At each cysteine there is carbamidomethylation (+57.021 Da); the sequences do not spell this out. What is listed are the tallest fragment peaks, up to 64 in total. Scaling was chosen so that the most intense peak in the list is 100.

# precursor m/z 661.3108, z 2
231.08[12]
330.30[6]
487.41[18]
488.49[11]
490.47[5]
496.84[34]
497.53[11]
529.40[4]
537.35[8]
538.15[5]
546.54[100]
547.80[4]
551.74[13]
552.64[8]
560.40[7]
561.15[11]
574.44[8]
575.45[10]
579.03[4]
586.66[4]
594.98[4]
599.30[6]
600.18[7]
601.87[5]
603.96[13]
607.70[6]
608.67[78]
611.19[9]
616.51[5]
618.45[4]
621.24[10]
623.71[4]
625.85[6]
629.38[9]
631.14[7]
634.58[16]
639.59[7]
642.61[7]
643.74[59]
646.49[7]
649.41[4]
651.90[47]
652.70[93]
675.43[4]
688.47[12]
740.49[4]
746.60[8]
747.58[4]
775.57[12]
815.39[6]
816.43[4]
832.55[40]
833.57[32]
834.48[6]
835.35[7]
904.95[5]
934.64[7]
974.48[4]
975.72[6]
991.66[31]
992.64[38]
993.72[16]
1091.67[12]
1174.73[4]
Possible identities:
- TEVCGSNSPSKR (secure, 99%)
Precursor error: -1.6 ppm; Bonds covered: 8 of 11; Protein match: PDZ domain-containing protein 8 (Pdzd8, B9EJ80); Protein positions: 975-986; Measured neutral mass: 1320.607 Da; Termini: one end was not made by the enzyme; Stretches of unproven order: P9-R12
Peak annotations: 546.54 -> y10^2, 652.70 -> precursor-18^2, 832.55 -> y8, 992.64 -> y9, 496.84 -> y9^2, 487.41 -> y4, 993.72 -> y9 M+1, 231.08 -> b2, 1091.67 -> y10, 775.57 -> y7, 688.47 -> y6, 611.19 -> y11^2, 574.44 -> y5, 537.35 -> y10-18^2, 835.35 -> b8, 330.30 -> b3, 616.51 -> b6-18, 974.48 -> y9-18, 529.40 -> b5-18

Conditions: The sample comes from Mus musculus. Sample details: strain: Neuro2A; material: cells; extract: FLAG immunoprecipitate. The digest was prepared with trypsin. Acquisition was done on LTQ Orbitrap. Fragments were measured at unit resolution, so match them within 0.5 m/z.